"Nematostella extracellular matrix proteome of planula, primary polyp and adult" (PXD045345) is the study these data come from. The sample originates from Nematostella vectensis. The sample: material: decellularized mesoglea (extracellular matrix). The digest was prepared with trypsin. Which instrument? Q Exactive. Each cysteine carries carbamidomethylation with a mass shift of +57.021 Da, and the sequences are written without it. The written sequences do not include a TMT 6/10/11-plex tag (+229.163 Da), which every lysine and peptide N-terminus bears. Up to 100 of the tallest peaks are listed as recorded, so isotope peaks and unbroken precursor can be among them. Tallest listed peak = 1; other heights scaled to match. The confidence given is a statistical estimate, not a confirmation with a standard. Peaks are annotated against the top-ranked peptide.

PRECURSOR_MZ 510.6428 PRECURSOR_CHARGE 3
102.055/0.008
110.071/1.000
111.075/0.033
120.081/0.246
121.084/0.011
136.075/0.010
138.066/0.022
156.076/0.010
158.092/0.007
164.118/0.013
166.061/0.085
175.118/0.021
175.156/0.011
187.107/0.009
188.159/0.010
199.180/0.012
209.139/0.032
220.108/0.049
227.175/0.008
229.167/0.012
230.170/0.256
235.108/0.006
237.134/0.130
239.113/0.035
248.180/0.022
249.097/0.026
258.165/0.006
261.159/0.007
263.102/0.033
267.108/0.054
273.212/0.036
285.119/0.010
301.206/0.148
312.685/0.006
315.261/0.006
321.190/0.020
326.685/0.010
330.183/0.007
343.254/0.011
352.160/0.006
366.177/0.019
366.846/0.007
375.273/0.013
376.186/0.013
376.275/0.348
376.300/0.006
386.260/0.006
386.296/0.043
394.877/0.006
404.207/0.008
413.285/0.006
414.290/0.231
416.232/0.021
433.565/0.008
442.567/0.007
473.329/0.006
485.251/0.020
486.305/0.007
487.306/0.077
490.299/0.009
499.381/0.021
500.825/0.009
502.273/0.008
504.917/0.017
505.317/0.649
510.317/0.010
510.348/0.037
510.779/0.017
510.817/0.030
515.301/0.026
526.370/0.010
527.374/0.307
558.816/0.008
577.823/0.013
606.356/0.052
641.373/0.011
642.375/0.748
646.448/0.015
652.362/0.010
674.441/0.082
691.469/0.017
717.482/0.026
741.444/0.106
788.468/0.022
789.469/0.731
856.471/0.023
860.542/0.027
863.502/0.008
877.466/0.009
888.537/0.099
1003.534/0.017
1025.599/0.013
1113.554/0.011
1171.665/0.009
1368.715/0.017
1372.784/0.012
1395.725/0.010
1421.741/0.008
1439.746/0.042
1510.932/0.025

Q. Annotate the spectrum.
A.
| m/z | ion |
|---|---|
| 376.275 | y1 |
| 505.317 | y2 |
| 642.375 | y3 |
| 741.444 | y4 |
| 856.471 | y5 |
| 1003.534 | y6 |
| 502.273 | y6²⁺ |
| 558.816 | y7²⁺ |
| 301.206 | b1 |
| 414.290 | b2 |
| 527.374 | b3 |
| 674.441 | b4 |
| 789.469 | b5 |
| 888.537 | b6 |
| 1025.599 | b7 |
| 577.823 | b8²⁺ |
| 487.306 | y2-H2O |
| 312.685 | y3-H2O²⁺ |
| 606.356 | y8-H2O²⁺ |
| 273.212 | a1 |
| 386.296 | a2 |
| 499.381 | a3 |
| 646.448 | a4 |
| 860.542 | a6 |
| 199.180 | LL-CO internal |
| 209.139 | VH-CO internal |
| 227.175 | LL internal |
| 235.108 | FD-CO internal |
| 237.134 | VH internal |
| 239.113 | HE-CO internal |
| 249.097 | HE-H2O internal |
| 261.159 | LF internal |
| 263.102 | FD internal |
| 267.108 | HE internal |
| 352.160 | DVH internal |
| 366.177 | VHE internal |
| 376.186 | LFD internal |
| 102.055 | immonium E |
| 110.071 | immonium H |
| 120.081 | immonium F |
| 230.170 | cleaved tag |
| 111.075 | immonium H isotope |
| 121.084 | immonium F isotope |

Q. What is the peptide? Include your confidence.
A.
* ALLFDVHEK: high, 99%

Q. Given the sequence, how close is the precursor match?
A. Calc. m/z 510.6412, error +3.0 ppm.